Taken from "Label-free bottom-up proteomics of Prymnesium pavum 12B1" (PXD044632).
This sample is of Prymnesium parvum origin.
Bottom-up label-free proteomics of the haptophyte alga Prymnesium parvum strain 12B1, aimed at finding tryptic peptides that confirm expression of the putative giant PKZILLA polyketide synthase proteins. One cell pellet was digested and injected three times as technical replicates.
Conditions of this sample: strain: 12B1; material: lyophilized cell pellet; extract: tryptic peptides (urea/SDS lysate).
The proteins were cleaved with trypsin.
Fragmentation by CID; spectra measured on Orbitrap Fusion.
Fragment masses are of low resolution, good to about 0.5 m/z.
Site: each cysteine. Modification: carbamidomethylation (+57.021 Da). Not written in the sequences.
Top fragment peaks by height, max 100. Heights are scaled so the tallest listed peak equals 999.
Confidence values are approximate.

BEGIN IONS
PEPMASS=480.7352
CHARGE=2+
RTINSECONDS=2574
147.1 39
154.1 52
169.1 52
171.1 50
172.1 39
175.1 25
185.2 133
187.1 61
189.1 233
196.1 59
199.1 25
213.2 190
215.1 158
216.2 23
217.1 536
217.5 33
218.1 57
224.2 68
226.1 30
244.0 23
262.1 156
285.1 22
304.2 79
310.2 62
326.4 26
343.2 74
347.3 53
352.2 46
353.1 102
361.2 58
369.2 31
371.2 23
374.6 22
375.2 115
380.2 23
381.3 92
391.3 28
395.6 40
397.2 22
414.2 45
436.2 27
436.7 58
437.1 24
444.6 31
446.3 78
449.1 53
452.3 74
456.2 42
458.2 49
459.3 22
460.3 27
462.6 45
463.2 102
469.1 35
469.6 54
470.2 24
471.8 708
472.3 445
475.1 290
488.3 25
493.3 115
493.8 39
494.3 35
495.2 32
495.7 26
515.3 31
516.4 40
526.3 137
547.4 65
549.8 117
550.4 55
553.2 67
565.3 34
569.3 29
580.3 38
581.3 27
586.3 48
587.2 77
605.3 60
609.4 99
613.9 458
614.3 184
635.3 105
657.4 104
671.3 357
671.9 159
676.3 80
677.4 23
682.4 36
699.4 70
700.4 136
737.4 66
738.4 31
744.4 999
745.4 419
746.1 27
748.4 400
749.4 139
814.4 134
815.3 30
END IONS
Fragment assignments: 147.1 is y1; 310.2 is y2; 381.3 is y3; 657.4 is y5; 744.4 is y6; 217.1 is b2; 304.2 is b3; 580.3 is b5; 814.4 is b7; 199.1 is b2-H2O; 189.1 is a2; 471.8 is p-H2O++; 745.4 is y6 13C; 815.3 is b7 13C
Shortlist:
#1 SESYIAYK, probability 99%
Formula: C44H65N9O15
Theoretical neutral mass: 959.4600 Da
Backbone bonds with an ion: 5 of 7
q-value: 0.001
Residues the ladder does not order: S1-E2, Y4-I5